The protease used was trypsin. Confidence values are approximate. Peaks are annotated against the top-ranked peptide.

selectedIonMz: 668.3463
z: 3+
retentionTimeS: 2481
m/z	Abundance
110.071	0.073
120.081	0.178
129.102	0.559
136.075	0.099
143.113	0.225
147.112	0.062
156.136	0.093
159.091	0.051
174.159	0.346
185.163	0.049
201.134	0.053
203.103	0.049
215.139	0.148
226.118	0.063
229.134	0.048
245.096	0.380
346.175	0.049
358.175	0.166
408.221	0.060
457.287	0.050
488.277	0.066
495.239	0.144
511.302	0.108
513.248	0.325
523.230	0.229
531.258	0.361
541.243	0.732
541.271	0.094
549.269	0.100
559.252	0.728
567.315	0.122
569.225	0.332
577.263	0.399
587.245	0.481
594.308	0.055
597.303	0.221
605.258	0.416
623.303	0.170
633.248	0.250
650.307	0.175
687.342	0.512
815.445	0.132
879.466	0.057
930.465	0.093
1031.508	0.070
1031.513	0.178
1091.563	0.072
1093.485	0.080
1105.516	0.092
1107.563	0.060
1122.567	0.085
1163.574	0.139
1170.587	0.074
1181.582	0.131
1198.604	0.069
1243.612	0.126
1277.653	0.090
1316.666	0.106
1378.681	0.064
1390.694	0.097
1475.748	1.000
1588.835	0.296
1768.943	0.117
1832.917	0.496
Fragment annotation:
* 687.342 = y6
* 815.445 = y7 +K
* 408.221 = y7^2+
* 930.465 = y8 +D
* 1031.513 = y9 +T
* 1277.653 = y11 +FV
* 1378.681 = y12 +T
* 1475.748 = y13 +P
* 1588.835 = y14 +I
* 1832.917 = y16 +PM(ox)
* 1170.587 = b11-18
* 346.175 = int. PTF
* 120.081 = immonium F
Hits:
1) GLPM(ox)IPTFVTDKPTGQER [0.99]
Modified residues: oxidation on M4; Monoisotopic mass: 2002.0194 Da; Mass error: -1.1 ppm; Intensity explained: 26%; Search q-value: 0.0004; Residues the ladder does not order: G1-L2, P3-M4, F8-V9, P13-R18